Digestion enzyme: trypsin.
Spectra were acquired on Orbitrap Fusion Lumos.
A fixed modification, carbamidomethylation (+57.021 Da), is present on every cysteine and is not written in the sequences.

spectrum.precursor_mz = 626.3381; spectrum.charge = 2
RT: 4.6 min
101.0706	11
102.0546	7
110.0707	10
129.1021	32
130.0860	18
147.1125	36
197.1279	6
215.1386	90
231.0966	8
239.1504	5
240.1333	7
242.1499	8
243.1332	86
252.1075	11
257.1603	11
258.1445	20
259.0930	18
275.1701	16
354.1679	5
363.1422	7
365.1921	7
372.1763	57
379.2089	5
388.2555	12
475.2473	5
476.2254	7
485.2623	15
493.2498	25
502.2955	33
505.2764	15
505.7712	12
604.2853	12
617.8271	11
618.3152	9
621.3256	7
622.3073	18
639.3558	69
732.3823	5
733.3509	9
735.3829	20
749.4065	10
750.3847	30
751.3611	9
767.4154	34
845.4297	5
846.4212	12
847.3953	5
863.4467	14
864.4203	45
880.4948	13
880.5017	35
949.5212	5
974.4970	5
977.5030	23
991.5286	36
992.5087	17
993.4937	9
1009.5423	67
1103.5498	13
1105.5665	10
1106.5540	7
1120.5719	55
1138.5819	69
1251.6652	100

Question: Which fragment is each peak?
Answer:
147.1125  y1 +K
275.1701  y2 +Q
388.2555  y3 +L
502.2955  y4 +N
639.3558  y5 +H
767.4154  y6 +Q
880.5017  y7 +L
1009.5423  y8 +E
505.2764  y8^2
1138.5819  y9 +E
243.1332  b2 +IE
372.1763  b3 +E
485.2623  b4 +L
750.3847  b6 +QH
864.4203  b7 +N
977.5030  b8 +L
1105.5665  b9 +Q
129.1021  y1-H2O
130.0860  y1-NH3
257.1603  y2-H2O
258.1445  y2-NH3
991.5286  y8-H2O
992.5087  y8-NH3
1120.5719  y9-H2O
354.1679  b3-H2O
733.3509  b6-NH3
846.4212  b7-H2O
847.3953  b7-NH3
215.1386  a2
617.8271  precursor-NH3^2
1251.6652  precursor
231.0966  int(EE-CO)
242.1499  int(LQ)
252.1075  int(HN)
259.0930  int(EE)
365.1921  int(HNL)
379.2089  int(LQH)
493.2498  int(LQHN)
101.0706  Imm-Q
102.0546  Imm-E
110.0707  Imm-H

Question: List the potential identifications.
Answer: IEELQHNLQK
Est. probability: 0.99

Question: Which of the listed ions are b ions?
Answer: b2, b3, b4, b6, b7, b8 and b9.

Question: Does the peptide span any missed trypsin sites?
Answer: Zero missed sites.